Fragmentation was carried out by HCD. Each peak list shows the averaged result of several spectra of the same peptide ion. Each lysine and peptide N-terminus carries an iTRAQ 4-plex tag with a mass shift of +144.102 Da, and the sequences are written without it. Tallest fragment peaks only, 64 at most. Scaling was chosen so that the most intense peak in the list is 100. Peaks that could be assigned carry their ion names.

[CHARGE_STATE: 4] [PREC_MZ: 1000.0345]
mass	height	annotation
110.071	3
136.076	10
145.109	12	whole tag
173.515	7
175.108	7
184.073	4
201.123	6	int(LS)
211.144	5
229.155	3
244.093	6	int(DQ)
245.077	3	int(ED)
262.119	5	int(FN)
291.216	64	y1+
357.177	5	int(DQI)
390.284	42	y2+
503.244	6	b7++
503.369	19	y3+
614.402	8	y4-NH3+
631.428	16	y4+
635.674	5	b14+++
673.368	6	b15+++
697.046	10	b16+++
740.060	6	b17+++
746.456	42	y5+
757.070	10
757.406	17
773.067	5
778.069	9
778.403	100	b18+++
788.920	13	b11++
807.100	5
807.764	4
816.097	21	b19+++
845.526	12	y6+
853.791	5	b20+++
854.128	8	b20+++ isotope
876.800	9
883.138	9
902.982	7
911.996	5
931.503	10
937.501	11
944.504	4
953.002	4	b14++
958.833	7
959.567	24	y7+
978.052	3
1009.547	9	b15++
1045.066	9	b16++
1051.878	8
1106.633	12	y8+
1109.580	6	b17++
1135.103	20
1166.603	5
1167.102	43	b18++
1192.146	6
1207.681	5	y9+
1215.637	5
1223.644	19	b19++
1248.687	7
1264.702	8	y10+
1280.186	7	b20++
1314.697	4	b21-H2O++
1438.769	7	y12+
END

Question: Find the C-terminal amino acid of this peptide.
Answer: Residue: lysine (K).

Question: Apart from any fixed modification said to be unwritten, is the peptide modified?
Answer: Yes, it bears oxidation on M2.

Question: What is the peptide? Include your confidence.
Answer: EM(ox)LAREDALKDLNTLAEDLLSSGTFNVDQIVK
Probability: 99%

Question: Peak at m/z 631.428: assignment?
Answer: m/z 631.428 corresponds to y4+, i.e. the last 4 residues (QIVK), charge 1+.

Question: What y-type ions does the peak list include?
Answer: y1, y2, y3, y4, y5, y6, y7, y8, y9, y10 and y12.